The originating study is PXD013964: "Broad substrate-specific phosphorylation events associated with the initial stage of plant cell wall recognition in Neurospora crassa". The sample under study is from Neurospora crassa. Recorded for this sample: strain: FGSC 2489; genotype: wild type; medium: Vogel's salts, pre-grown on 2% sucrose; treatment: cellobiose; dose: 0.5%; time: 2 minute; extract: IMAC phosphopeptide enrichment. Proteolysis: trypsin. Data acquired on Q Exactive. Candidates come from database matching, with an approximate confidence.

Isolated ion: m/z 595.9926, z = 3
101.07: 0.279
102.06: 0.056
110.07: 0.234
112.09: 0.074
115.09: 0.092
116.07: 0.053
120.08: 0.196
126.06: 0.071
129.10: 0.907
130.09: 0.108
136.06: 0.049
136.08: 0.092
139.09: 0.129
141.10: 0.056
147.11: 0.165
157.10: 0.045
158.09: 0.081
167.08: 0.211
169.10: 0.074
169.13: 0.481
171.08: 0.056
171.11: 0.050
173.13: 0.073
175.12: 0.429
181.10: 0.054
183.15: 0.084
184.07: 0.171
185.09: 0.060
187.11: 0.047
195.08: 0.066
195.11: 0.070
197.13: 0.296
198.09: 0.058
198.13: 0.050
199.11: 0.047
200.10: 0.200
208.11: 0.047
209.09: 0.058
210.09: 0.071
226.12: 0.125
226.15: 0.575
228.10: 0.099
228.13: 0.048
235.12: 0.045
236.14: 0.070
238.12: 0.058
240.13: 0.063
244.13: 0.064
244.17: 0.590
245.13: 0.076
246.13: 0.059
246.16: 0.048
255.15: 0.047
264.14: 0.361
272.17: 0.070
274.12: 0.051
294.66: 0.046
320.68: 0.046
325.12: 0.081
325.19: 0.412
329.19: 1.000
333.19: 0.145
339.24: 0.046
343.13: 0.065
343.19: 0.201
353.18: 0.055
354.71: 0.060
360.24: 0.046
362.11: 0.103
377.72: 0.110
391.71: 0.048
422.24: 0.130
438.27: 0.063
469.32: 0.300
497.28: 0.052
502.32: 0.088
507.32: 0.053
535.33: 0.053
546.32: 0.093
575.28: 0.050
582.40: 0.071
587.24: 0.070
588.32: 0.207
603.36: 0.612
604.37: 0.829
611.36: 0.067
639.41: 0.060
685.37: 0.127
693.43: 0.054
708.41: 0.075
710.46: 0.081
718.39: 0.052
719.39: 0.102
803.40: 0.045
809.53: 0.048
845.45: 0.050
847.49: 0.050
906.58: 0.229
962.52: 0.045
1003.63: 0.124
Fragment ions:
| m/z | ion |
|---|---|
| 101.07 | imm. Q |
| 129.10 | y1-H2O |
| 130.09 | y1-NH3 |
| 147.11 | y1 |
| 169.13 | a2 |
| 197.13 | b2 |
| 226.15 | y2-H2O |
| 244.17 | y2 |
| 325.19 | b3 |
| 339.24 | int. LPK |
| 362.11 | int. PPS[Phospho] |
| 422.24 | b4 |
| 438.27 | int. PVQL |
| 469.32 | y4 |
| 502.32 | y9++ |
| 535.33 | int. PPVQL |
| 582.40 | y5 |
| 588.32 | b6-H3PO4 |
| 685.37 | b7-H3PO4 |
| 693.43 | y6-NH3 |
| 710.46 | y6 |
| 809.53 | y7 |
| 906.58 | y8 |
| 1003.63 | y9 |
Peptide call: PVQPPS[Phospho]PPPVQLPKPK
Estimated probability: 99%
Error: -1.7 ppm; Protein match: Histone deacetylation protein Rxt3 (NCU08417, V5INS1); Protein positions: 752-767; Observed mass: 1784.956 Da; Peptide ends: one end was not made by the enzyme; Order not fixed by the main ion series: P1-V2, P5-P7, P13-K14